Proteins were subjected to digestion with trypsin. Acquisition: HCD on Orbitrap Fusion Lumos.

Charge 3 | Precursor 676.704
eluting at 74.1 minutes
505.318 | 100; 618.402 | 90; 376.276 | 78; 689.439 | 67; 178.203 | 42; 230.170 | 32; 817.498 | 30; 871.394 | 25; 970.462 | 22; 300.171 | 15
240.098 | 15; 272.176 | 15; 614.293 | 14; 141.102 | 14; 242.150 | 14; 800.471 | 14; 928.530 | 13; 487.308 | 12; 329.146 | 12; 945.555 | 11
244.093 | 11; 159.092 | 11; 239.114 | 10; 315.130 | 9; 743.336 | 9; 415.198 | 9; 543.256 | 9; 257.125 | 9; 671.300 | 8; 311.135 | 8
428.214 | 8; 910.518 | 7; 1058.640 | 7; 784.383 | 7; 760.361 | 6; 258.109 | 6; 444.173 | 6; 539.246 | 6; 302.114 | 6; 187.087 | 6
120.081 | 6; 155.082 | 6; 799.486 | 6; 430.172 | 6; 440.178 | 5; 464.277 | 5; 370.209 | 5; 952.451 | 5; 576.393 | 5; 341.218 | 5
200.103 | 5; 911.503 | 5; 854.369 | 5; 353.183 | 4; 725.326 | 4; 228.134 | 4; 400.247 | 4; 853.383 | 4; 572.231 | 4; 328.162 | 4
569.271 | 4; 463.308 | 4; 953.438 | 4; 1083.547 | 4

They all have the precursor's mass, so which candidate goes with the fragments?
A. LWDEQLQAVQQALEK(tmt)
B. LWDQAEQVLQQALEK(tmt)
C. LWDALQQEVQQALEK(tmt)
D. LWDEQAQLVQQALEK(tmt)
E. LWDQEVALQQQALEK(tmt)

Candidate B. Compare the matched b and y ions: 9 for A, 15 for B, 9 for C, 11 for D and 10 for E.

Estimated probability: 0.99
Peak identities: 159.09 -> imm(W), 200.10 -> QA internal, 228.13 -> QV internal, 230.17 -> tag ion, 240.10 -> EQ-H2O internal, 242.15 -> LQ internal, 244.09 -> DQ internal, 257.13 -> QQ internal, 258.11 -> EQ internal, 272.18 -> a(2), 300.17 -> b(2), 302.11 -> WD internal, 311.14 -> QAE-H2O internal, 315.13 -> DQA internal, 328.16 -> QQA internal, 329.15 -> QAE internal, 341.22 -> QVL internal, 370.21 -> LQQ internal, 376.28 -> y(1), 400.25 -> y(5)-H2O++, 415.20 -> b(3), 428.21 -> AEQV internal, 430.17 -> WDQ internal, 444.17 -> DQAE internal, 464.28 -> y(6)-H2O++, 487.31 -> y(2)-H2O, 505.32 -> y(2), 543.26 -> b(4), 614.29 -> b(5), 618.40 -> y(3), 689.44 -> y(4), 725.33 -> b(6)-H2O, 743.34 -> b(6), 799.49 -> y(5)-H2O, 800.47 -> y(5)-NH3, 817.50 -> y(5), 853.38 -> b(7)-H2O, 854.37 -> b(7)-NH3, 871.39 -> b(7), 928.53 -> y(6)-NH3, 945.56 -> y(6), 952.45 -> b(8)-H2O, 953.44 -> b(8)-NH3, 970.46 -> b(8), 1058.64 -> y(7), 1083.55 -> b(9)